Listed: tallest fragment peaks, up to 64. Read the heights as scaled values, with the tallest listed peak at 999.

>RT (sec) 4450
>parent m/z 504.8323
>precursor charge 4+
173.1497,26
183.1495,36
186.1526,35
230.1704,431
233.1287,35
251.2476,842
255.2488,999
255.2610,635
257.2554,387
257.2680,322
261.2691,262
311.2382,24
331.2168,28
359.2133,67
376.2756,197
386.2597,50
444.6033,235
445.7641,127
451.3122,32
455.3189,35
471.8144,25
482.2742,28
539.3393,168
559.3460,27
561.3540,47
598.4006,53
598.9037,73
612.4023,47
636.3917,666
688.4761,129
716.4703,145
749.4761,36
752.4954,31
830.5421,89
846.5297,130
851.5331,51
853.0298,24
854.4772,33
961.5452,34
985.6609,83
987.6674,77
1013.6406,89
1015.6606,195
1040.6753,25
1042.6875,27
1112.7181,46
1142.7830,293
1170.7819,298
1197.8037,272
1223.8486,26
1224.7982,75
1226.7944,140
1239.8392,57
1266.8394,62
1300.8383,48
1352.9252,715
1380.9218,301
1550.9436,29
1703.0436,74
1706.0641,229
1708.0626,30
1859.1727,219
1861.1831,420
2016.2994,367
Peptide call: [TMT6plex]-EK[TMT6plex]PK[TMT6plex]PIPYK[TMT6plex]
Conf.: firm
Modifications: a TMT 6/10/11-plex tag on the N-terminus, a TMT 6/10/11-plex tag on K2, a TMT 6/10/11-plex tag on K4 and a TMT 6/10/11-plex tag on K9 | Formula: C85[13C]16H166N16[15N]4O21 | Theoretical neutral mass: 2015.2955 Da | Explained intensity: 37% | Bonds covered: 7 of 8 | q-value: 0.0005 | Species: Cyprinodon variegatus | Neutral mass: 2015.300 Da
Fragment assignments: tag ion = 230.1704; a(1)+ = 331.2168; b(1)+ = 359.2133; y(1)+ = 376.2756; y(2)+ = 539.3393; y(3)+ = 636.3917; a(2)+ = 688.4761; b(2)+ = 716.4703; y(4)+ = 749.4761; y(5)+ = 846.5297; a(4)+ = 1142.7830; b(4)+ = 1170.7819; y(7)+ = 1300.8383; a(6)+ = 1352.9252; b(6)+ = 1380.9218; prec+ = 2016.2994

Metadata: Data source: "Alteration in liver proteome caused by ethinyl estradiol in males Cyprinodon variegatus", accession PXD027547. The origin of the sample is Cyprinodon variegatus. Sample details: run type: fraction series; material: liver; sex: male; TMT mix: 5 ethinyl estradiol 100 ng/L pools and 5 solvent control (DMSO) pools; time: 7 days exposure. Digestion of the proteins employed trypsin. Instrument for these spectra: LTQ Orbitrap Elite.